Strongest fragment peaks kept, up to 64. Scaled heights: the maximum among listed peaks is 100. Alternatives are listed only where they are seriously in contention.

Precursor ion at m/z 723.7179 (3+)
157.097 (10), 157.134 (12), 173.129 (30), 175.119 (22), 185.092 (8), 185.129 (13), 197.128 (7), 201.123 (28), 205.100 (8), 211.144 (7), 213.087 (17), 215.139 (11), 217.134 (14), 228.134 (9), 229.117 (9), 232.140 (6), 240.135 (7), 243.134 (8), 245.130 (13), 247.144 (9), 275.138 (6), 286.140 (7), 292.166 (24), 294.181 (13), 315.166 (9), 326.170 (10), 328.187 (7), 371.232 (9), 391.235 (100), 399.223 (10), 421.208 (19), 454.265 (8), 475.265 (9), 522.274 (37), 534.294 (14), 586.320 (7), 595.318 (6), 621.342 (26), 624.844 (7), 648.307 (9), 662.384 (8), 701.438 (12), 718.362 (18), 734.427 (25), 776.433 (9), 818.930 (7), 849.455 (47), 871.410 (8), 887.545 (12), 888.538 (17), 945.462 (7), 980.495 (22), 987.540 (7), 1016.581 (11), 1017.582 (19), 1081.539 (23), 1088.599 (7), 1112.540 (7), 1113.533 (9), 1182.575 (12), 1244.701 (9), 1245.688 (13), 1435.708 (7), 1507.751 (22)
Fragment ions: [(185.092, "internal-PD-CO"), (197.128, "internal-LT-H2O"), (201.123, "internal-DL-CO"), (213.087, "internal-PD"), (215.139, "internal-LT"), (217.134, "internal-PF-CO"), (229.117, "internal-DL"), (243.134, "internal-EL"), (245.130, "internal-PF"), (275.138, "b2-NH3"), (292.166, "b2"), (294.181, "y2"), (326.170, "internal-PDL"), (328.187, "internal-DIV"), (391.235, "y3"), (421.208, "b3"), (454.265, "internal-LKPD"), (522.274, "y4"), (534.294, "b4"), (586.320, "b10-H2O++"), (595.318, "b10++"), (621.342, "y5"), (662.384, "b5"), (718.362, "b12++"), (734.427, "y6"), (849.455, "y7"), (980.495, "y8"), (987.540, "b8"), (1081.539, "y9"), (1088.599, "b9"), (1182.575, "y10"), (1435.708, "b12"), (1507.751, "y13")]
Sequence: YKELKPDLTTMDIVMPFK 99%
Formula: C100H161N21O28S2
Precursor error: +2.6 ppm
Explained intensity: 64%
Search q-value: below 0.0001
Protein's organism: Myxococcus xanthus
Measured neutral mass: 2168.132 Da

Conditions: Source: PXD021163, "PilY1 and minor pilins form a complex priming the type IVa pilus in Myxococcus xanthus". The sample originates from Myxococcus xanthus DK 1622. Protein cleavage by trypsin. The instrument used was Q Exactive.